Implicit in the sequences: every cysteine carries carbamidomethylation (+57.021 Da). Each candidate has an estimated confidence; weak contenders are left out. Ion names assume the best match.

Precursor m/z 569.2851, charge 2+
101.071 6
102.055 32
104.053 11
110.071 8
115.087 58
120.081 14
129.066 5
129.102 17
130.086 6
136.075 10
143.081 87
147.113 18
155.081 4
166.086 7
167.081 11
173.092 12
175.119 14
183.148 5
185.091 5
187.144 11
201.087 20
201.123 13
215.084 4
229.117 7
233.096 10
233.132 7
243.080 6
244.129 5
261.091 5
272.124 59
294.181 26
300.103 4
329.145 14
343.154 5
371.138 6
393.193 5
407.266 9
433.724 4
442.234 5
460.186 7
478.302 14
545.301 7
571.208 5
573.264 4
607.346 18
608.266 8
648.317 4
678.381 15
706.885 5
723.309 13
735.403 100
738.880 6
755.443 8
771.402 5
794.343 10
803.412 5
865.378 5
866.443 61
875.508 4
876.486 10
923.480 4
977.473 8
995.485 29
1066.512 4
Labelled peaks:
y1 147.113
y2 294.181
y3 407.266
y4 478.302
y5 607.346
y6 678.381
y7 735.403
y8 866.443
y8(2+) 433.724
y9 995.485
b2 143.081
b3 272.124
b5 460.186
y1-H2O 129.102
y1-NH3 130.086
y9-H2O 977.473
a2 115.087
a3 244.129
internal GA-CO 101.071
internal GA 129.066
internal AE-CO 173.092
internal AE 201.087
internal EM-CO 233.096
internal EM-H2O 243.080
internal EM 261.091
internal GAEA 329.145
imm. E 102.055
imm. M 104.053
imm. F 120.081
Sequences that fit:
1) AAEMGAEAIFK 99%
Theoretical neutral mass: 1136.5536 Da | Precursor error: +1.8 ppm | Cleavages seen: 9 of 10 | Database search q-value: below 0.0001 | Precursor neutral mass: 1136.556 Da
Apparently also in the isolation window: GGINEVAEAAADSQSMR [z=3] - y1 175.119, y3 393.193, y6 723.309, y7 794.343, y8 865.378

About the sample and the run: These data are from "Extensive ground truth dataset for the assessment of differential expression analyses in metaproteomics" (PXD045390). The digesting enzyme was trypsin. Measured on Orbitrap Exploris 480 (HCD).